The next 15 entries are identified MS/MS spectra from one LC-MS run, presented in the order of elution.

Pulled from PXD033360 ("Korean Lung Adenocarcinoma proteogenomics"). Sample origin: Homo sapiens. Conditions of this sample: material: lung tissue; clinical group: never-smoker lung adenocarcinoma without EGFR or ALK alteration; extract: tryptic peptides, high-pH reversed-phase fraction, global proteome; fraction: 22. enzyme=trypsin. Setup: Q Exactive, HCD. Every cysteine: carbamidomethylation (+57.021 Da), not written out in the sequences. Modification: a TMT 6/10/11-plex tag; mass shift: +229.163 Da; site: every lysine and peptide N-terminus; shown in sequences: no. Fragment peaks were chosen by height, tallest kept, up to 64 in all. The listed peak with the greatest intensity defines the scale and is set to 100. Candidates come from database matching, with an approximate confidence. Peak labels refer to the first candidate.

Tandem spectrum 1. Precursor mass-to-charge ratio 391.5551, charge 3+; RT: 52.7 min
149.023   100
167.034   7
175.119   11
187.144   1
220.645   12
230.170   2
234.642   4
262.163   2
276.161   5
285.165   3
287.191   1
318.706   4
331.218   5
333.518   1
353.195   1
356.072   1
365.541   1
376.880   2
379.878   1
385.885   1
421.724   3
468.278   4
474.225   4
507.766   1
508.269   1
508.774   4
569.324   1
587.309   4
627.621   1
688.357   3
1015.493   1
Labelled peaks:
175.119,y1
230.170,tag ion
234.642,b2++
276.161,b3-H2O++
285.165,b3++
331.218,b1
353.195,y5++
385.885,parent-NH3+++
421.724,b5++
468.278,b2
474.225,y3-NH3
569.324,b3
587.309,y4-NH3
688.357,y5-NH3
Call: THTLCRR, probability 98%
Elemental formula: C45[13C]4H86N17[15N]O13S | Bonds covered: 5 of 6 | Protein match: Large ribosomal subunit protein eL37 (RPL37, P61927) | Order not fixed by the main ion series: L4-C5

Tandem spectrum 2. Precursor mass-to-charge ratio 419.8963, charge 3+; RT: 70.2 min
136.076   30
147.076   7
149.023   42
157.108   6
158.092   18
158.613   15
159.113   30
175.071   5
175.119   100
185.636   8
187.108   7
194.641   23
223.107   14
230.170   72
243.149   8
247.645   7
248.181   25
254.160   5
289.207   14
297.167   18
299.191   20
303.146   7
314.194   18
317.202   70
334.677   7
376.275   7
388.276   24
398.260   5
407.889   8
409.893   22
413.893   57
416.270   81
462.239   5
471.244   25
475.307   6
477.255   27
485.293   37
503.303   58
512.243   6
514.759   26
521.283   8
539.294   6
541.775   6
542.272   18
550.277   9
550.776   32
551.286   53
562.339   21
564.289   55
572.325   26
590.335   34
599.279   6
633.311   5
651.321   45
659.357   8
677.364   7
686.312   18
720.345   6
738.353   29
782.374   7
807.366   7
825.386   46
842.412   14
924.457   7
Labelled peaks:
136.076,immonium Y
147.076,int(SS-CO)
157.108,y1-H2O
158.092,y1-NH3
159.113,int(VS-CO)
175.071,int(SS)
175.119,y1
187.108,int(VS)
230.170,tag ion
247.645,y3++
289.207,a1
314.194,y2-NH3
317.202,b1
334.677,y5++
388.276,a2
398.260,b2-H2O
413.893,parent-H2O+++
416.270,b2
462.239,y8-H2O++
471.244,y8++
475.307,a3
477.255,y3-NH3
485.293,b3-H2O
503.303,b3
562.339,a4
564.289,y4-NH3
572.325,b4-H2O
590.335,b4
651.321,y5-NH3
659.357,b5-H2O
677.364,b5
738.353,y6-NH3
825.386,y7-NH3
842.412,y7
924.457,y8-NH3
Call: SVSSSSYRR, probability 99%
Elemental formula: C49[13C]4H89N16[15N]O18 | Bonds covered: 7 of 8 | Protein match: Vimentin (VIM, P08670) | Order not fixed by the main ion series: Y7-R8

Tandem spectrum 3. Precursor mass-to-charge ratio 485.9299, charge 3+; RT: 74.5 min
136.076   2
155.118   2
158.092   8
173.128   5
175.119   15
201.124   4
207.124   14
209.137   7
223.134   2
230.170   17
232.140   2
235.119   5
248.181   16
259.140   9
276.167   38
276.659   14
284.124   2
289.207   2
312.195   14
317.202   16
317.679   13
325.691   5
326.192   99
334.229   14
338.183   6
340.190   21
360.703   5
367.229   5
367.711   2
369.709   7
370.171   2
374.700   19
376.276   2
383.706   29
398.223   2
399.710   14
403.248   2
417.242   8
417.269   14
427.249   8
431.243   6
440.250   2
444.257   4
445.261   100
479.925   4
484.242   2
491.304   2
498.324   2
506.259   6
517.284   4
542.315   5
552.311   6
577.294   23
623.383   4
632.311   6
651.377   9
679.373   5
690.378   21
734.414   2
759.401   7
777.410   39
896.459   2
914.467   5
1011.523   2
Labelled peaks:
158.092,y1-NH3
173.128,int(SL-CO)
175.119,y1
201.124,int(SL)
207.124,int(PH-CO)
230.170,tag ion
235.119,int(PH)
259.140,y2-NH3
276.167,y2
289.207,a1
317.202,b1
338.183,int(HSL)
340.190,b4++
374.700,b5-H2O++
383.706,b5++
417.269,a2
427.249,b2-H2O
431.243,b6-H2O++
440.250,b6++
445.261,b2
479.925,parent-H2O+++
506.259,y4
517.284,b8-H2O++
542.315,b3
577.294,y5
651.377,a4
679.373,b4
690.378,y6
759.401,y7-H2O
777.410,y7
896.459,y8-H2O
914.467,y8
1011.523,y9
Call: SQPHSLATETR, probability 99%
Elemental formula: C58[13C]4H103N18[15N]O21 | Bonds covered: 9 of 10 | Protein match: Sickle tail protein homolog (KIAA1217, Q5T5P2) | Order not fixed by the main ion series: T8-E9

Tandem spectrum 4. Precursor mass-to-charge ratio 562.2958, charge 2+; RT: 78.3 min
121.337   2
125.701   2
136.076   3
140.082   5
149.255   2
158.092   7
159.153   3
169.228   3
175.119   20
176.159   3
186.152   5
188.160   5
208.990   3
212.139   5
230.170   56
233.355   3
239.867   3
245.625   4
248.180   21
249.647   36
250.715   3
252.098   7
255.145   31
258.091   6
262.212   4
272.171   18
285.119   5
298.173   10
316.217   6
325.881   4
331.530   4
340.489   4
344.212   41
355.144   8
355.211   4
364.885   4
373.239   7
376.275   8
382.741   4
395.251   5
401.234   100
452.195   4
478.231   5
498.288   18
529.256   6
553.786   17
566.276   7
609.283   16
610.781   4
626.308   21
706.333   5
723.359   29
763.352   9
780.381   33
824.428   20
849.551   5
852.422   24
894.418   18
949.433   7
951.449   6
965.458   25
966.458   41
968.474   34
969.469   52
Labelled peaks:
158.092,y1-NH3
175.119,y1
230.170,tag ion
255.145,y2-NH3
258.091,int(PC)
272.171,y2
316.217,a1
344.212,b1
355.144,int(PPC)
373.239,a2
401.234,b2
452.195,int(PPPC)
498.288,b3
529.256,y4
553.786,parent-NH3++
609.283,y5-NH3
626.308,y5
706.333,y6-NH3
723.359,y6
763.352,y7-NH3
780.381,y7
824.428,a6
852.422,b6
Call: NGPPPCPR, probability 99%
Elemental formula: C45[13C]4H79N14[15N]O13S | Bonds covered: 6 of 7 | Protein match: Host cell factor 1 (HCFC1, P51610) | Order not fixed by the main ion series: P5-C6

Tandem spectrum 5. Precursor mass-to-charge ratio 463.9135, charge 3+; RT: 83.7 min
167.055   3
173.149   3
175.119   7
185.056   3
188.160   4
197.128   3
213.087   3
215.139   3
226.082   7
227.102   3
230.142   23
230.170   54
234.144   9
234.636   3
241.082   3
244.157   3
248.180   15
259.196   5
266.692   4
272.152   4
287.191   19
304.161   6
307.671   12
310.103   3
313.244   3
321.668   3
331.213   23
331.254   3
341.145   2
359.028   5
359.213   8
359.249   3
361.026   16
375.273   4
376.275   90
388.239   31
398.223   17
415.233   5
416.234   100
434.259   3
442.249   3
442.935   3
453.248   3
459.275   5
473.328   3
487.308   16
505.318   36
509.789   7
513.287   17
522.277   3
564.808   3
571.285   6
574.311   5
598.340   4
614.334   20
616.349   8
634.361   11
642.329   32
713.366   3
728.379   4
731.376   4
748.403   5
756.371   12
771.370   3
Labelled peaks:
227.102,int(EP)
230.170,tag ion
244.157,y2-H2O++
259.196,a1
287.191,b1
341.145,int(PEN)
359.249,y1-NH3
376.275,y1
388.239,a2
398.223,b2-H2O
416.234,b2
487.308,y2-H2O
505.318,y2
513.287,b3
614.334,a4
616.349,y3-H2O
634.361,y3
642.329,b4
728.379,a5
731.376,y4-NH3
748.403,y4
756.371,b5
Call: GEPENEEK, probability 99%
Elemental formula: C53[13C]8H98N12[15N]2O22 | Bonds covered: 7 of 7 | Protein match: Heterochromatin protein 1-binding protein 3 (HP1BP3, Q5SSJ5) | Order not fixed by the main ion series: none

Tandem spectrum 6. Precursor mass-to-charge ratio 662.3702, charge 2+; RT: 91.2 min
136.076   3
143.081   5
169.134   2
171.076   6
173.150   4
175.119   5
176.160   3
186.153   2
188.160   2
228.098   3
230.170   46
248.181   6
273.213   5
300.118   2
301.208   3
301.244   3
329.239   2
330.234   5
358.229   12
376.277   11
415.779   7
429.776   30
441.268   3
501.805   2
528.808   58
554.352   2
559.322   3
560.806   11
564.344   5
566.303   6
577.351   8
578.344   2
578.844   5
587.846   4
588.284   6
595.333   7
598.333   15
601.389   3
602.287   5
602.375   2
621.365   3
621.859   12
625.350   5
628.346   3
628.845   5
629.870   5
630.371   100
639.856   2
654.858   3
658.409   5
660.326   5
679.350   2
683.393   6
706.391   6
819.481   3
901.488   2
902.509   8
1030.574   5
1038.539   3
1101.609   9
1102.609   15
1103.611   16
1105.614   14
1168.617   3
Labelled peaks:
230.170,tag ion
330.234,a1
358.229,b1
376.277,y1
441.268,b2-CH4SO
554.352,b3-CH4SO
577.351,y3
630.371,parent-CH4SO++
683.393,b4-CH4SO
706.391,y4
819.481,y5
902.509,y6-CH4SO
Call: QM[Oxidation]LESNK, probability 90%
Elemental formula: C50[13C]8H100N12[15N]2O18S | Bonds covered: 5 of 6 | Protein match: AP-3 complex subunit beta-1 (AP3B1, O00203) | Order not fixed by the main ion series: S5-N6

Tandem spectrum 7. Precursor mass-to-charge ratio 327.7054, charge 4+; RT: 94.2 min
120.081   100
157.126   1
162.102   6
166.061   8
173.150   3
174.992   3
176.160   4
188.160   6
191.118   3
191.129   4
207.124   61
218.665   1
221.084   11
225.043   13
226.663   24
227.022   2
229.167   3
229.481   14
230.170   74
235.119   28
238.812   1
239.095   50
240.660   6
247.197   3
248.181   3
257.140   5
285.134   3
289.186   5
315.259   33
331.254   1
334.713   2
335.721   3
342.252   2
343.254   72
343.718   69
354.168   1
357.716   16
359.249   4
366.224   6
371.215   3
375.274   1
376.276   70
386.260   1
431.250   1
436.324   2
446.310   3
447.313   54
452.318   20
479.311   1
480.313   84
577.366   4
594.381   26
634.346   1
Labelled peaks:
120.081,immonium F
207.124,int(HP-CO)
230.170,tag ion
235.119,int(HP)
238.812,b4+++
240.660,b2++
257.140,int(HF-CO)
285.134,int(HF)
289.186,b3++
315.259,a1
343.254,b1
357.716,b4++
359.249,y1-NH3
366.224,y4++
376.276,y1
431.250,b5++
447.313,y2
452.318,a2
480.313,b2
577.366,b3
594.381,y3
Call: LHPHFAK, probability 99%
Elemental formula: C57[13C]8H100N14[15N]2O12 | Bonds covered: 6 of 6 | Protein match: Hexokinase-2 (HK2, P52789) | Order not fixed by the main ion series: none

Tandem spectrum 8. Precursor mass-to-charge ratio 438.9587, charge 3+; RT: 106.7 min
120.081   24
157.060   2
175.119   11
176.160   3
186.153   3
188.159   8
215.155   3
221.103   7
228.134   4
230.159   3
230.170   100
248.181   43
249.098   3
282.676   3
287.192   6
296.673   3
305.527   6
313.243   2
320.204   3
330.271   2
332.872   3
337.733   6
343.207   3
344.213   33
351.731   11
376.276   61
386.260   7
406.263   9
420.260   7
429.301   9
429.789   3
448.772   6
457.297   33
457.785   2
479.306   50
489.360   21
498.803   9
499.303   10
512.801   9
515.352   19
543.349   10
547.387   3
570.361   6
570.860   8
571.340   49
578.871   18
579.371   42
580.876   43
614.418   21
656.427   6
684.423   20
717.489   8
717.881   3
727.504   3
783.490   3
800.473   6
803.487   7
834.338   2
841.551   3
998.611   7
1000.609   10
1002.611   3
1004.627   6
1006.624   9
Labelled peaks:
230.170,tag ion
344.213,b1
376.276,y1
429.301,a2
429.789,y5++
457.297,b2
515.352,y2-NH3
543.349,a3
571.340,b3
614.418,y3-NH3
656.427,a4
684.423,b4
727.504,y4-NH3
783.490,b5
841.551,y5-NH3
Call: NINIVRK, probability 99%
Elemental formula: C53[13C]8H109N15[15N]2O14 | Bonds covered: 6 of 6 | Protein match: Aconitate hydratase, mitochondrial (ACO2, Q99798) | Order not fixed by the main ion series: none

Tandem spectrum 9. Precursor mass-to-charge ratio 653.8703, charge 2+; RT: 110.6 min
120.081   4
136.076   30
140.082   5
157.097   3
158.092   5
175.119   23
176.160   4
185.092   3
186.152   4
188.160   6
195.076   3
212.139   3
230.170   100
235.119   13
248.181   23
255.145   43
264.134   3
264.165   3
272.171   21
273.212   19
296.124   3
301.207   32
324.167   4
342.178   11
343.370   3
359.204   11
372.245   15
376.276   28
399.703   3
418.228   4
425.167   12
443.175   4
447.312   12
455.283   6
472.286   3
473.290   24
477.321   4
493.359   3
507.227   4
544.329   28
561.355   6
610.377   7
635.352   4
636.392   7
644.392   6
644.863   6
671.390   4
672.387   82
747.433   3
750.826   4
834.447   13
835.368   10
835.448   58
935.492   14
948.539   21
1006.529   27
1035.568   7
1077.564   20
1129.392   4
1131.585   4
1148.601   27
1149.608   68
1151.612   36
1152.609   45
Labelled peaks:
136.076,immonium Y
157.097,int(SP-CO)
158.092,y1-NH3
175.119,y1
185.092,int(SP)
230.170,tag ion
255.145,y2-NH3
272.171,y2
273.212,a1
301.207,b1
342.178,y3-NH3
359.204,y3
372.245,b2
455.283,b3-H2O
472.286,y4
473.290,b3
544.329,b4
635.352,y5
644.392,a5
644.863,parent-H2O++
672.387,b5
834.447,y7
835.448,b6
935.492,y8
948.539,b7
1006.529,y9
1035.568,b8
Call: AATAQYLSPR, probability 99%
Elemental formula: C55[13C]4H96N15[15N]O17 | Bonds covered: 9 of 9 | Protein match: Serine/threonine-protein kinase 11-interacting protein (STK11IP, Q8N1F8) | Order not fixed by the main ion series: none

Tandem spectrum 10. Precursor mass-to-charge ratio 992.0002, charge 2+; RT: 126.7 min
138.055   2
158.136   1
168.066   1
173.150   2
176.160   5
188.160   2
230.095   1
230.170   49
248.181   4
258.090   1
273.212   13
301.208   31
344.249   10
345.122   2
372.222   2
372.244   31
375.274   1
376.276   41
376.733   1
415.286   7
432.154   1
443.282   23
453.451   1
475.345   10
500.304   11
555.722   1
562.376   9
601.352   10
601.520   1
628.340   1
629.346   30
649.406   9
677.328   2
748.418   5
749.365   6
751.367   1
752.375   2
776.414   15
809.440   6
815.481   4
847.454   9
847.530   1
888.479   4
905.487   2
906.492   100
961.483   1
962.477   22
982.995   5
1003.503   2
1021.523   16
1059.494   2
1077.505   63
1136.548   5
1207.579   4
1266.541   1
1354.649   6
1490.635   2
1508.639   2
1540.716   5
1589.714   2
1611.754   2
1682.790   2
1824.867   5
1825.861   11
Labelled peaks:
230.095,int(PC-CO)
230.170,tag ion
258.090,int(PC)
273.212,a1
301.208,b1
344.249,a2
345.122,int(PCS)
372.244,b2
376.276,y1
415.286,a3
432.154,int(PCSS)
443.282,b3
475.345,y2
500.304,b4
562.376,y3
601.352,a5
629.346,b5
649.406,y4
748.418,a6
776.414,b6
809.440,y5
847.454,b7
888.479,y6-H2O
906.492,y6
962.477,b8
982.995,parent-H2O++
1003.503,y7-H2O
1021.523,y7
1059.494,b9-H2O
1077.505,b9
1136.548,y8
1207.579,y9
1354.649,y10
1490.635,b13-H2O
1508.639,b13
1540.716,y12
1589.714,b14-H2O
1611.754,y13
1682.790,y14
Call: AAAGEFADDPCSSVK, probability 99%
Elemental formula: C79[13C]8H137N19[15N]2O29S | Bonds covered: 14 of 14 | Protein match: Catenin alpha-1 (CTNNA1, P35221) | Order not fixed by the main ion series: none

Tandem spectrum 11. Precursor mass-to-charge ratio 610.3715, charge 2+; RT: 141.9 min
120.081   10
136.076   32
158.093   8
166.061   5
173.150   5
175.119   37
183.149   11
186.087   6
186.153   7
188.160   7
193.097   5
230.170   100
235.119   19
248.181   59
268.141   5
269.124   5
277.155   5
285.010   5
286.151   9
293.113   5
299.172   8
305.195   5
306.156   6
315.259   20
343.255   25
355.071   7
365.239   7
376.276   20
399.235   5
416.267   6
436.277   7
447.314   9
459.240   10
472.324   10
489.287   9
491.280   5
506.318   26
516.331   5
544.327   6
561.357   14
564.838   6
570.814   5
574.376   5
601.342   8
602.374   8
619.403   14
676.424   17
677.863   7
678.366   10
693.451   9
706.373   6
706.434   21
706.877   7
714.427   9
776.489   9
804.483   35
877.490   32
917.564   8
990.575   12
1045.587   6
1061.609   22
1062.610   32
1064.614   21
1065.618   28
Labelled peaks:
136.076,immonium Y
158.093,y1-NH3
175.119,y1
230.170,tag ion
286.151,y2-NH3
299.172,int(LGQ)
315.259,a1
343.255,b1
399.235,y3-NH3
506.318,b2
601.342,y5
619.403,b3
676.424,b4
714.427,y6
776.489,a5
804.483,b5
877.490,y7
917.564,b6
Call: IYLGQLQR, probability 99%
Elemental formula: C53[13C]4H95N14[15N]O14 | Bonds covered: 7 of 7 | Protein match: Sin3 histone deacetylase corepressor complex component SDS3 (SUDS3, Q9H7L9) | Order not fixed by the main ion series: none

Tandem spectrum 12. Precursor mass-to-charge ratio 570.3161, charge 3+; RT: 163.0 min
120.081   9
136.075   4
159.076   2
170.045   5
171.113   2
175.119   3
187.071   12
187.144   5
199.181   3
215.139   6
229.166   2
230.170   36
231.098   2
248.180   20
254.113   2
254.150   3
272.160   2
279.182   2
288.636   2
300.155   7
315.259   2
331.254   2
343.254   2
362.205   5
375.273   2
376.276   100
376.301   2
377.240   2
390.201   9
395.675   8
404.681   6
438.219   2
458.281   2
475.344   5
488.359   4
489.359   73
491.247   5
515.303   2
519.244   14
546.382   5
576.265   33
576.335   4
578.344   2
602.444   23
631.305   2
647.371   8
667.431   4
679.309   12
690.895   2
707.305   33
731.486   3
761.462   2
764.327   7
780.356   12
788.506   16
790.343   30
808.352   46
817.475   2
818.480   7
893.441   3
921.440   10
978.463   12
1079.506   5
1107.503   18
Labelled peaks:
159.076,int(EG-CO)
171.113,int(LG)
187.071,int(EG)
187.144,int(TL-CO)
215.139,int(TL)
230.170,tag ion
254.150,int(TLG-H2O)
272.160,int(TLG)
300.155,int(LGE)
362.205,a1
376.276,y1
390.201,b1
489.359,y2
491.247,a2
519.244,b2
576.265,b3
602.444,y3
679.309,a4
707.305,b4
731.486,y4
780.356,a5
788.506,y5
790.343,b5-H2O
808.352,b5
893.441,a6
921.440,b6
978.463,b7
1079.506,a8
1107.503,b8
Call: CEGMTLGELLK, probability 99%
Elemental formula: C68[13C]8H131N15[15N]2O22S2 | Bonds covered: 10 of 10 | Protein match: Sp110 nuclear body protein (SP110, Q9HB58) | Order not fixed by the main ion series: none

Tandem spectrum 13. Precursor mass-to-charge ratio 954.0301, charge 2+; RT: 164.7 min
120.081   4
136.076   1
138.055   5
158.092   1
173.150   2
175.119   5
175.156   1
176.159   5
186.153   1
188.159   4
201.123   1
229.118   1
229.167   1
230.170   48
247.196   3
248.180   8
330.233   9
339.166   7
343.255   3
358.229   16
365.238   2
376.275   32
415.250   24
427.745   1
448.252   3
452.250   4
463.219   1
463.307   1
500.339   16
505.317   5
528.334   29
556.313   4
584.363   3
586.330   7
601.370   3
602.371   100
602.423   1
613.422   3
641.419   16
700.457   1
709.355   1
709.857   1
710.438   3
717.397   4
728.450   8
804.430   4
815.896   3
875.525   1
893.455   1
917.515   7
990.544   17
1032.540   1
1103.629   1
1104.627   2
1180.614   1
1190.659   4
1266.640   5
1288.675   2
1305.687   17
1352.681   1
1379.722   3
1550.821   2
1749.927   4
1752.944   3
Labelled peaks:
120.081,immonium F
201.123,int(LS)
229.118,int(DL)
230.170,tag ion
330.233,a1
358.229,b1
376.275,y1
415.250,b2
463.219,int(LSFD)
500.339,a3
505.317,y2
528.334,b3
584.363,y3-H2O
602.371,y3
613.422,a4
641.419,b4
700.457,a5
710.438,b5-H2O
717.397,y4
728.450,b5
804.430,y5
875.525,b6
917.515,y6
990.544,b7
1032.540,y7
1103.629,b8
1104.627,b8 isotope
1190.659,b9
1266.640,y9
1305.687,b10
1379.722,y10
Call: QGILSFDLSDPEK, probability 99%
Elemental formula: C80[13C]8H141N17[15N]2O27 | Bonds covered: 12 of 12 | Protein match: Trafficking protein particle complex subunit 11 (TRAPPC11, Q7Z392) | Order not fixed by the main ion series: none

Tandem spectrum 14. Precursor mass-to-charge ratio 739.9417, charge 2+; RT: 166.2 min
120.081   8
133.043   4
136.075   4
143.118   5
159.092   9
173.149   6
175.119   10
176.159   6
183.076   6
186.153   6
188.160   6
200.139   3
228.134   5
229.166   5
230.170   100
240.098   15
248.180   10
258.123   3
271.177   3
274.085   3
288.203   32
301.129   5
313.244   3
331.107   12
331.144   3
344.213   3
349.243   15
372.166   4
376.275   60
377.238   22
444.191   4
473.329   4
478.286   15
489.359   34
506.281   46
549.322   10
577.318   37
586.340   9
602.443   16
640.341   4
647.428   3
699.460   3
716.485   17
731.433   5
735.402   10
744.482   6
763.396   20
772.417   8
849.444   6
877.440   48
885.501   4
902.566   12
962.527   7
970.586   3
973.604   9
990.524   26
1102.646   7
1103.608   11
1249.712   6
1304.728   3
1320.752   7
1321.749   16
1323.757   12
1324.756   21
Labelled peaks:
120.081,immonium F
159.092,immonium W
200.139,int(NI-CO)
228.134,int(NI)
230.170,tag ion
258.123,int(AW)
301.129,int(WN)
349.243,a1
372.166,int(AWN)
376.275,y1
377.238,b1
478.286,a2
489.359,y2
506.281,b2
549.322,a3
577.318,b3
602.443,y3
699.460,y4-NH3
716.485,y4
731.433,parent-NH3++
735.402,a4
763.396,b4
849.444,a5
877.440,b5
902.566,y5
962.527,a6
973.604,y6
990.524,b6
1102.646,y7
1103.608,b7
Call: FEAWNIIK, probability 99%
Elemental formula: C66[13C]8H113N13[15N]2O16 | Bonds covered: 7 of 7 | Protein match: Pro-interleukin-16 (IL16, Q14005) | Order not fixed by the main ion series: none

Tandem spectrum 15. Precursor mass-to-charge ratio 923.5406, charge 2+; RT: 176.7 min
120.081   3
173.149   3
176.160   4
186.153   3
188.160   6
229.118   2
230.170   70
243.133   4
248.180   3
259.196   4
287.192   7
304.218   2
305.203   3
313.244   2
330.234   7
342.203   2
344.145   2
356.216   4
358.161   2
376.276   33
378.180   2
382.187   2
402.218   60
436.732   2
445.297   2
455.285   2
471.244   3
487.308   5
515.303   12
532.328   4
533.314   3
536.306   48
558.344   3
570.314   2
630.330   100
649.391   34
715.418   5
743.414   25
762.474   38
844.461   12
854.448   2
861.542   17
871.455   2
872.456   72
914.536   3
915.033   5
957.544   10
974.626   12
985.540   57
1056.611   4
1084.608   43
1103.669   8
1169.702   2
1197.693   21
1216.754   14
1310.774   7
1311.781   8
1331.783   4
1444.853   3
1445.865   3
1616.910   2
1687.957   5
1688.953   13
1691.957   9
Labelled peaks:
229.118,int(DL)
230.170,tag ion
243.133,int(LE)
259.196,a1
287.192,b1
342.203,int(LDL)
344.145,int(DLD)
356.216,int(LEL)
358.161,int(DLE)
376.276,y1
402.218,b2
455.285,int(LELV)
471.244,int(LDLE)
487.308,a3
515.303,b3
536.306,y2
630.330,b4
649.391,y3
715.418,a5
743.414,b5
762.474,y4
844.461,a6
854.448,b6-H2O
861.542,y5
872.456,b6
914.536,parent-H2O++
915.033,parent-NH3++
957.544,a7
974.626,y6
985.540,b7
1056.611,a8
1084.608,b8
1103.669,y7
1169.702,a9
1197.693,b9
1216.754,y8
1310.774,b10
1311.781,b10 isotope
1331.783,y9
1444.853,y10
1445.865,y10 isotope
Call: GDLDLELVLLCK, probability 99%
Elemental formula: C77[13C]8H146N16[15N]2O24S | Bonds covered: 11 of 11 | Protein match: Interleukin enhancer-binding factor 3 (ILF3, Q12906) | Order not fixed by the main ion series: none